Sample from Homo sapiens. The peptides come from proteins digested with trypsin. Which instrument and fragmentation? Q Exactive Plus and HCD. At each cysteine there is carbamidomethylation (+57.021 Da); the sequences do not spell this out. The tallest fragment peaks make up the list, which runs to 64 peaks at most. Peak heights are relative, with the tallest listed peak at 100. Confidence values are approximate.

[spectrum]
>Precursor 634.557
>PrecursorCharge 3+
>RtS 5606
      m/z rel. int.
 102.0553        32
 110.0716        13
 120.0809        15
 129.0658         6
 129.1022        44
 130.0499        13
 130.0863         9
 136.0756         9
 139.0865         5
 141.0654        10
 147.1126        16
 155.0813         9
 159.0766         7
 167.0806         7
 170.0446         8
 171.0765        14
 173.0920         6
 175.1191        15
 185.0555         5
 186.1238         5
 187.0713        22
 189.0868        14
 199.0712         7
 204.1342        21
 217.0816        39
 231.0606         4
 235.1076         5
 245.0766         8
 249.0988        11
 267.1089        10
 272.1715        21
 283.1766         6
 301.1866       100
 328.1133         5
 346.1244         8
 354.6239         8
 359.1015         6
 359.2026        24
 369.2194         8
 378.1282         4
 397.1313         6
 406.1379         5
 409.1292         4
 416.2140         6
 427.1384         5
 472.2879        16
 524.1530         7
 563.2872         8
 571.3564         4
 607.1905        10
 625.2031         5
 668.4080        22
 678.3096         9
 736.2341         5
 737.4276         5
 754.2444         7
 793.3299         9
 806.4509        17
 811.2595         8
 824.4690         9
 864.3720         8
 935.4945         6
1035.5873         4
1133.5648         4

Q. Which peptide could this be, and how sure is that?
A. EHCDT(+79.97)EGEADDFDPGK - 0.99

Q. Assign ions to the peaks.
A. [(301.1866, "y3"), (129.1022, "y1-H2O"), (102.0553, "a1"), (187.0713, "int. EG"), (204.1342, "y2"), (147.1126, "y1"), (120.0809, "Imm-F"), (110.0716, "Imm-H"), (249.0988, "b2-H2O"), (267.1089, "b2"), (793.3299, "y7"), (130.0863, "y1-NH3"), (678.3096, "y6"), (155.0813, "int. PG"), (563.2872, "y5"), (864.3720, "y8"), (811.2595, "b7-H3PO4"), (524.1530, "b4-H2O"), (159.0766, "int. EG-CO"), (754.2444, "b6-H3PO4"), (416.2140, "y4"), (283.1766, "y3-H2O"), (625.2031, "b5-H3PO4"), (406.1379, "b7-H3PO4^2+"), (186.1238, "y2-H2O"), (427.1384, "b3"), (378.1282, "int. DDF"), (231.0606, "int. DD"), (409.1292, "b3-H2O")]